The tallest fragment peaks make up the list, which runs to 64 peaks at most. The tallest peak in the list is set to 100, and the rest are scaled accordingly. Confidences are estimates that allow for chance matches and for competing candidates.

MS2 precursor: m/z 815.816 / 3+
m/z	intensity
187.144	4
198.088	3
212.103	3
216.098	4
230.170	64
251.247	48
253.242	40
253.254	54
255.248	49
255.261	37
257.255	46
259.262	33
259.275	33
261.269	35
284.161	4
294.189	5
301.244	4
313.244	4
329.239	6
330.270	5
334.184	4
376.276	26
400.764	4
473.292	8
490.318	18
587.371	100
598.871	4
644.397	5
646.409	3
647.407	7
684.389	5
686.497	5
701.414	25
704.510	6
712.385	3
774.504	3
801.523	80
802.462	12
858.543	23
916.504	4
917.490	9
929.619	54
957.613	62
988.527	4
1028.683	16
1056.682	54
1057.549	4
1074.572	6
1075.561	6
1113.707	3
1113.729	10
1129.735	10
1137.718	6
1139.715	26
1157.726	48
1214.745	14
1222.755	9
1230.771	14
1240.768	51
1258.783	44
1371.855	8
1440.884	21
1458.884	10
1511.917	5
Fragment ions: 376.276: y_1 +K[TMT6plex], 490.318: y_2 +N, 587.371: y_3 +P, 294.189: y_3^2, 701.414: y_4 +N, 802.462: y_5 +T, 916.504: y_6 +N, 1074.572: y_8 +SA, 329.239: b_1 +[TMT6plex]-V, 686.497: b_2 +K[TMT6plex], 801.523: b_3 +N[Deamidated], 858.543: b_4 +G, 957.613: b_5 +V, 1056.682: b_6 +V, 1157.726: b_7 +T, 1258.783: b_8 +T, 1371.855: b_9 +I, 1458.884: b_10 +S, 473.292: y_2-NH3, 684.389: y_4-NH3, 1057.549: y_8-NH3, 1139.715: b_7-H2O, 1240.768: b_8-H2O, 1440.884: b_10-H2O, 1511.917: b_11-H2O, 301.244: a_1, 929.619: a_5, 1028.683: a_6, 1129.735: a_7, 198.088: int NT-H2O, 212.103: int NP, 216.098: int NT, 230.170: cleaved tag
Leading candidate: [TMT6plex]-VK[TMT6plex]N[Deamidated]GVVTTISANTNPNK[TMT6plex]
Match confidence: firm, 99%
Close rivals: none found
Mods: a TMT 6/10/11-plex tag on the N-terminus, a TMT 6/10/11-plex tag on K2, deamidation on N3 and a TMT 6/10/11-plex tag on K17
Calculated mass: 2444.4207 Da
Share of listed intensity explained: 62%
Bond coverage: 16 of 16
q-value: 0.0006
Measured neutral mass: 2444.426 Da
Order taken from the database: none

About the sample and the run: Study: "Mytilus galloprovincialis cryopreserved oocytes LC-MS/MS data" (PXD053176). The sample under study is from Mytilus galloprovincialis. Recorded for this sample: material: oocytes; multiplexed conditions: seawater control, DMSO 1.5 M, ethylene glycol 1.5 M, each cryoprotectant with flash freezing or monitored slow freezing; fraction: 6. Proteins were cut into peptides with trypsin. Mass spectrometer: LTQ Orbitrap Elite.